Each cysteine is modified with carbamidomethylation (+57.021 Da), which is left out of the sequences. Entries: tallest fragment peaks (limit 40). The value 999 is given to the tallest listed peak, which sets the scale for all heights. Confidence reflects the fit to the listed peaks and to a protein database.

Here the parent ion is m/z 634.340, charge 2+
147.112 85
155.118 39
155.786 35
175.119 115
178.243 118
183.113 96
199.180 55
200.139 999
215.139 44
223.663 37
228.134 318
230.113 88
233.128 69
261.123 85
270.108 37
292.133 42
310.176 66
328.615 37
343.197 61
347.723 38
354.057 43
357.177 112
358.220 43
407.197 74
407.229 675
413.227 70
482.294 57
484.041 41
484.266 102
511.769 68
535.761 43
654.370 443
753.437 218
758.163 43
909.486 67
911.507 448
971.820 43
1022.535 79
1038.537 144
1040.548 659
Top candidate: NIEGTVGIAHTR
Confidence: 99%
Modifications: none
Chemical formula: C53H90N18O18
Cleavages seen: 7 of 11
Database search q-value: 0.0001
Protein match: Glutamine--fructose-6-phosphate aminotransferase [isomerizing] (glmS, A0A1P8JKJ2)
Protein positions: 64-75
Peak labels: y1 at 175.119; a2 at 200.139; b2 at 228.134; b3 at 357.177; y3 at 413.227; y4 at 484.266; y10-18^2 at 511.769; y6 at 654.370; y7 at 753.437; y9 at 911.507; y10-18 at 1022.535; y10 at 1040.548

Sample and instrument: Origin (species): Prevotella intermedia ATCC 25611 = DSM 20706. Recorded for this sample: strain: ATCC 25611; medium: brain-heart infusion and tryptic soy broth with hemin, vitamin K and cysteine; time: 24 h growth. Digest: trypsin. MS used: Orbitrap Fusion Lumos.